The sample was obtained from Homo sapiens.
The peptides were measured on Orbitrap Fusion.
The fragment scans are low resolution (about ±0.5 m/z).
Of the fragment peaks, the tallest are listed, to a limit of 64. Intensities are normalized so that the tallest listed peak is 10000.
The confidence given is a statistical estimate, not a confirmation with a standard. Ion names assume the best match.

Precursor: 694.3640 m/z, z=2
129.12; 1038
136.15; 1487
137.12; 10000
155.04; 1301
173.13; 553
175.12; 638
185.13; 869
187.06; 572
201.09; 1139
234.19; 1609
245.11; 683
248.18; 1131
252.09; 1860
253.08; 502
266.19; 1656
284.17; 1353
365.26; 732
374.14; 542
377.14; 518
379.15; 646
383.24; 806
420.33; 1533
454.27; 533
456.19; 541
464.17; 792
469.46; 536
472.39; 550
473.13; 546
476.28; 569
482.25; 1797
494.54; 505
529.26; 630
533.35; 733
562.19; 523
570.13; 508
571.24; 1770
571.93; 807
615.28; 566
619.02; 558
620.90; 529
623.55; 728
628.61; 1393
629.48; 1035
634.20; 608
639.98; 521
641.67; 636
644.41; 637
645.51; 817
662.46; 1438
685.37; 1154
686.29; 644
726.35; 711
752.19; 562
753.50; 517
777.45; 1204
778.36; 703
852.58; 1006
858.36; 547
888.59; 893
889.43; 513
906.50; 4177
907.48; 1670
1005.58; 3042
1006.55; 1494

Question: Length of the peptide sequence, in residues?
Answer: The peptide has 11 residues.

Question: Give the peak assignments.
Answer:
155.04  y1+ +K[+8.0142]
284.17  y2+ +E
420.33  y3+ +K[+8.0142]
533.35  y4+ +L
662.46  y5+ +E
777.45  y6+ +D
906.50  y7+ +E
1005.58  y8+ +V
383.24  b3+ +MDK[+8.0142]
482.25  b4+ +V
726.35  b6+ +ED
137.12  y1-H2O+
266.19  y2-H2O+
644.41  y5-H2O+
365.26  b3-H2O+
464.17  b4-H2O+
454.27  a4+
685.37  p-H2O++
778.36  y6+ M+1
907.48  y7+ M+1
1006.55  y8+ M+1

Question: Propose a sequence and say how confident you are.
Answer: MDK[+8.0142]VEDELK[+8.0142]EK[+8.0142] (99%)

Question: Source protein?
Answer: Structural maintenance of chromosomes protein 1A (SMC1A, Q14683), residues 256 to 266.

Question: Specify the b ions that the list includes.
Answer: b3, b4 and b6.